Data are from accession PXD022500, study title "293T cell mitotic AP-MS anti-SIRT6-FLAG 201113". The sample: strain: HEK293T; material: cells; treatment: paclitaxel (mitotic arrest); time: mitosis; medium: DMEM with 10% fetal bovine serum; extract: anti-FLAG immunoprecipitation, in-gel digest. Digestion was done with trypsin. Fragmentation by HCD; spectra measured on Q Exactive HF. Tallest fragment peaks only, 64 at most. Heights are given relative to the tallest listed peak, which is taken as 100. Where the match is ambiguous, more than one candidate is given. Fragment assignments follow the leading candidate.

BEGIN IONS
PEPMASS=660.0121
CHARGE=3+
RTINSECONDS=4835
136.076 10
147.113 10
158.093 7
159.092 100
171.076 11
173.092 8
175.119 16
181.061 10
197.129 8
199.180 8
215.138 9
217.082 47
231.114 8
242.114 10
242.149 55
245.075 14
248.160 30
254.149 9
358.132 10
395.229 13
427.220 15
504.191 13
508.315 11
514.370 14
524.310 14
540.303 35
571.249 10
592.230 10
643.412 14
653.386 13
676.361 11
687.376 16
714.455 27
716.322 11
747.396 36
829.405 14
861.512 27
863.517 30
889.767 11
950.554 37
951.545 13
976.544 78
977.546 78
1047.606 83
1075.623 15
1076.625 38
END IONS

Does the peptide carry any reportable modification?
No, there is none to report.

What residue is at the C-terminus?
Lysine [K].

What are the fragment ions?
147.113 is y1, 248.160 is y2, 395.229 is y3, 508.315 is y4, 863.517 is y7, 950.554 is y8, 1047.606 is y9, 524.310 is y9++, 245.075 is b2, 504.191 is b5, 217.082 is a2, 427.220 is internal PSEL, 540.303 is internal PSELL, 653.386 is internal PSELLI, 159.092 is imm(W)

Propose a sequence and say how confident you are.
DESTALQWPSELLIFTK
Posterior probability: 0.99

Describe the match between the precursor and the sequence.
The computed m/z is 660.0104; the error is therefore +2.5 ppm.

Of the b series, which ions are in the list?
b2 and b5.

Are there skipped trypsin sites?
Count: 0.

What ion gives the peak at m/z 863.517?
The peak at m/z 863.517 is the ion y7, which here means the last 7 residues (ELLIFTK), charge 1+.